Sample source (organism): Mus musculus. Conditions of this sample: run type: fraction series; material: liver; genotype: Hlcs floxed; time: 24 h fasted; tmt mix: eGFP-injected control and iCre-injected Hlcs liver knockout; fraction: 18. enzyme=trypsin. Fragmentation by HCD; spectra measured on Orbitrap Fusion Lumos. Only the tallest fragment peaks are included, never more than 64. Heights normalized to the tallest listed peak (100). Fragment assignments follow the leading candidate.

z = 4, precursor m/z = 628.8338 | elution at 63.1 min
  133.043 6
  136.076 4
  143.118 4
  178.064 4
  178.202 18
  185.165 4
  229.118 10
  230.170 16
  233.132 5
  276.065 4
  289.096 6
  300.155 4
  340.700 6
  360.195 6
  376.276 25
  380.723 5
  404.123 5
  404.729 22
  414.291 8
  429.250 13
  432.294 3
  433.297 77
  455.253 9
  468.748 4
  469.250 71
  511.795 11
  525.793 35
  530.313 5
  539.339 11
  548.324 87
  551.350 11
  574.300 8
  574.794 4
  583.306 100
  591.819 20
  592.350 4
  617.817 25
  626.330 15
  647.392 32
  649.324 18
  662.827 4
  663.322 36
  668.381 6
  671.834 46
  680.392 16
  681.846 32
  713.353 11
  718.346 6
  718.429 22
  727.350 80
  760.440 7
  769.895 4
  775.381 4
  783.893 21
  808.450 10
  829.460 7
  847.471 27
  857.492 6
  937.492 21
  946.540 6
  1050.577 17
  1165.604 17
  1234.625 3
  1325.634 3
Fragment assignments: 376.276 (y1), 433.297 (y2), 548.324 (y3), 647.392 (y4), 718.429 (y5), 847.471 (y6), 946.540 (y7), 530.313 (y8++), 414.291 (b2), 551.350 (b3), 680.392 (b4), 340.700 (b4++), 808.450 (b5), 404.729 (b5++), 937.492 (b6), 469.250 (b6++), 1050.577 (b7), 525.793 (b7++), 1165.604 (b8), 583.306 (b8++), 1325.634 (b9), 663.322 (b9++), 727.350 (b10++), 783.893 (b11++), 829.460 (y6-H2O), 574.300 (b8-H2O++), 574.794 (b8-NH3++), 718.346 (b10-H2O++), 775.381 (b11-NH3++), 229.118 (internal ID), 276.065 (internal DC[+57.0215]), 289.096 (internal C[+57.0215]Q), 300.155 (internal VEA), 404.123 (internal DC[+57.0215]Q), 133.043 (Imm-C(cam)), 230.170 (tag ion)
Best candidate: [+229.1629]-ALHEQEIDC[+57.0215]QLVEAVDGK[+229.1629] (99%)
PTMs: a TMT 6/10/11-plex tag on the N-terminus, carbamidomethylation on C9 and a TMT 6/10/11-plex tag on K18 | Formula: C102[13C]8H180N26[15N]2O36S | Share of listed intensity explained: 74% | Bonds covered: 16 of 17 | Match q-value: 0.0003 | Measured neutral mass: 2511.306 Da | Residues the ladder does not order: A1-L2